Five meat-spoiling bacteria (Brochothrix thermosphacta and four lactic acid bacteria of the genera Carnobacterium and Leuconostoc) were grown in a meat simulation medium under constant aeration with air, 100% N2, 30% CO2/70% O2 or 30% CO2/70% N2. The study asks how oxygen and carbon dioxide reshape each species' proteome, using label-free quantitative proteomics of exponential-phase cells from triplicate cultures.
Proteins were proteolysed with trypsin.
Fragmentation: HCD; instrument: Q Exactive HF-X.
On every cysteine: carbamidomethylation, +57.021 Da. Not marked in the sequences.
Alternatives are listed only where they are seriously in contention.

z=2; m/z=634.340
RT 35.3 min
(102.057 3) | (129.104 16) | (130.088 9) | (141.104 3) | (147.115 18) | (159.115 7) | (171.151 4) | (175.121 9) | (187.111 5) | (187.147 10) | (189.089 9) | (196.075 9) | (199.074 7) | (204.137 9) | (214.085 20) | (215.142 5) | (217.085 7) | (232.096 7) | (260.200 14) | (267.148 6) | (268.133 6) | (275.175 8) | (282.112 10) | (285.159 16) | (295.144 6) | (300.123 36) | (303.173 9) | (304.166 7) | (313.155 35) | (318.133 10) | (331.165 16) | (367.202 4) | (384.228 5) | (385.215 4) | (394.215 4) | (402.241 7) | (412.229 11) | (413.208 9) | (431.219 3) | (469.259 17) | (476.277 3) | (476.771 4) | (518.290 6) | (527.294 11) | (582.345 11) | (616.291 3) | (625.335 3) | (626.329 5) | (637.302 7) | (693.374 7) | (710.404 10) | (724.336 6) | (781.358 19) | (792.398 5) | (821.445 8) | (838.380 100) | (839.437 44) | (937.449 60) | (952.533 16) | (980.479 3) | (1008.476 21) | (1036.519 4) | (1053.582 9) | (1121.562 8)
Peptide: YRTEIESELK
ID confidence: 0.90
Monoisotopic mass: 1266.6456 Da | Cleavages seen: 3 of 9 | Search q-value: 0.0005 | Organism: Carnobacterium maltaromaticum
What each peak is: 147.115: y1 | 260.200: y2 | 476.277: y4 | 792.398: b6 | 1008.476: b8 | 1121.562: b9 | 129.104: y1-H2O | 130.088: y1-NH3 | 431.219: b7-H2O++ | 980.479: a8 | 625.335: parent-H2O++ | 102.057: imm E
Probable co-eluting peptide: GSSVVGGSGFEER, 2+, precursor 634.31. Ions: 175.121: y1 | 232.096: b3 | 304.166: y2 | 331.165: b4 | 637.302: y5 | 724.336: y6 | 781.358: y7 | 838.380: y8 | 937.449: y9 | 1036.519: y10